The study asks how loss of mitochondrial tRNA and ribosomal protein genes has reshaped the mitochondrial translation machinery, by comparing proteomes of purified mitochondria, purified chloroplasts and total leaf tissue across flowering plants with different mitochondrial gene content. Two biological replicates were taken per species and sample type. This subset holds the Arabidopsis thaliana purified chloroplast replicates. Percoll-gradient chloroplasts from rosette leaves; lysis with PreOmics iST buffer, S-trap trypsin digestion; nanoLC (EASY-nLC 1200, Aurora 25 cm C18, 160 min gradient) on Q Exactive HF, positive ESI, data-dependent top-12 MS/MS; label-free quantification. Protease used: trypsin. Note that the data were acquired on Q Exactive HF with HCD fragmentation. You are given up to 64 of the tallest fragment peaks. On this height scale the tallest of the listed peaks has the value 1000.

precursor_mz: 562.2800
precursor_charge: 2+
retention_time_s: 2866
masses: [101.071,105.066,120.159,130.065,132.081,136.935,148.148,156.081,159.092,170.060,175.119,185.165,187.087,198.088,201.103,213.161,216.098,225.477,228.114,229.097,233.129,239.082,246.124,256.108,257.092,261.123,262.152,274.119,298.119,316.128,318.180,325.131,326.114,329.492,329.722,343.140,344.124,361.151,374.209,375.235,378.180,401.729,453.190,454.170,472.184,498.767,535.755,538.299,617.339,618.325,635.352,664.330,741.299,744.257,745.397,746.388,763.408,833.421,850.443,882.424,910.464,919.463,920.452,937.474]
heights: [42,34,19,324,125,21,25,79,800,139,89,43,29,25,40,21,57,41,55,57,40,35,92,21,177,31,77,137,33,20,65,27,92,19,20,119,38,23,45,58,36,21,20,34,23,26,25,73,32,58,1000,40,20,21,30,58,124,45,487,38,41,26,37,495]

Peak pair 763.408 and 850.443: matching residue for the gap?
Peak-to-peak difference 87.035; matches serine (S), residue mass 87.032.

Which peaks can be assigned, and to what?
175.119 [y1 +R]; 262.152 [y2 +S]; 375.235 [y3 +L]; 538.299 [y4 +Y]; 635.352 [y5 +P]; 318.180 [y5++]; 763.408 [y6 +Q]; 850.443 [y7 +S]; 937.474 [y8 +S]; 274.119 [b2 +WS]; 361.151 [b3 +S]; 617.339 [y5-H2O]; 618.325 [y5-NH3]; 745.397 [y6-H2O]; 746.388 [y6-NH3]; 833.421 [y7-NH3]; 919.463 [y8-H2O]; 920.452 [y8-NH3]; 256.108 [b2-H2O]; 343.140 [b3-H2O]; 472.184 [b4-NH3]; 246.124 [a2]; 198.088 [int(SQ-H2O)]; 216.098 [int(SQ)]; 233.129 [int(PY-CO)]; 261.123 [int(PY)]; 374.209 [int(PYL)]; 101.071 [Q immonium]; 159.092 [W immonium]

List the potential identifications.
WSSQPYLSR
Confidence: 0.99